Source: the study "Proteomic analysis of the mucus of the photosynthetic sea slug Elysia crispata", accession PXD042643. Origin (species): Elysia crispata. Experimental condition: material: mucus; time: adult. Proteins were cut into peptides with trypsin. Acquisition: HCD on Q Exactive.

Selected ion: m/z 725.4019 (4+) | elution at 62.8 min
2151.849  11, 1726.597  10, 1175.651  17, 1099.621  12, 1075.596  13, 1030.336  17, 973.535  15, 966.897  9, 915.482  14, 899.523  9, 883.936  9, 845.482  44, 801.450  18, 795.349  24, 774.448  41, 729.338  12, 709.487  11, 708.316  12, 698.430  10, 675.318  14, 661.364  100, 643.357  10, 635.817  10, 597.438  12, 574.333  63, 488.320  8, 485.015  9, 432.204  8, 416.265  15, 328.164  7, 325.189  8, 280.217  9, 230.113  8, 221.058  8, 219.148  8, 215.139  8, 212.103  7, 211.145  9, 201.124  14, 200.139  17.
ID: LALGEDSQVIKDKLNVTTQALSGTGALR (prob. 90%)
PTMs: none; Molecular formula: C124H216N36O43; Calculated monoisotopic mass: 2897.5822 Da; Precursor mass error: -1.3 ppm; Share of listed intensity explained: 51%; Bond coverage: 7 of 27; Source protein: Aspartate aminotransferase (RRG08_026194, A0AAE1DCR3); Order not fixed by the main ion series: L1-V16, G23-T24, G25-R28
Peaks accounted for:
m/z 416.265: y4
m/z 574.333: y6
m/z 661.364: y7
m/z 774.448: y8
m/z 845.482: y9
m/z 973.535: y10
m/z 1175.651: y12
m/z 643.357: y7-H2O
m/z 201.124: int VT
m/z 212.103: int TQ-H2O
m/z 230.113: int TQ